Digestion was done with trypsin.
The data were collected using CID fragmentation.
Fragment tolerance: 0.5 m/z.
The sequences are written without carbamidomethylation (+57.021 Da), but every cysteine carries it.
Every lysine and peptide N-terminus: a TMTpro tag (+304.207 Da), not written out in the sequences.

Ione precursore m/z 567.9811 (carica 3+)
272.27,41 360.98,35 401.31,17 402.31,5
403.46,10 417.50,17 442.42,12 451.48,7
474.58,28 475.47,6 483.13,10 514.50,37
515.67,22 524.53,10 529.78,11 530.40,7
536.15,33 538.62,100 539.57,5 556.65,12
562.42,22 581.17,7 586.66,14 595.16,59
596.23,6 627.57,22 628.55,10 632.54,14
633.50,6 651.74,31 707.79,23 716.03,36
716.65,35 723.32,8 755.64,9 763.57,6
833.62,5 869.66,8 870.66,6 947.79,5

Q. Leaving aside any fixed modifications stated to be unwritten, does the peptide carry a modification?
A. No modifications to list.

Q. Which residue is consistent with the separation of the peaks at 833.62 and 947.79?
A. With a residue mass of 114.04, asparagine (N) matches the gap of 114.17.

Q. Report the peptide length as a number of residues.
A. Its length is 11 residues.

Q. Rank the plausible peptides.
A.
1. HYDLNQLLEPR 99%

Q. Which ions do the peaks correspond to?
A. b6^2 at 538.62, b7^2 at 595.16, y2 at 272.27, y4 at 514.50, b9^2 at 716.03, b3^2 at 360.98, b8^2 at 651.74, b5^2 at 474.58, y5 at 627.57, precursor-18^3 at 562.42, y3 at 401.31, b4^2 at 417.50, b1 at 442.42, y5 iso1 at 628.55, y8-18^2 at 483.13, y6 or b10-18^2 at 755.64, y7 at 869.66, y3 iso1 at 402.31, b4 at 833.62, b5 at 947.79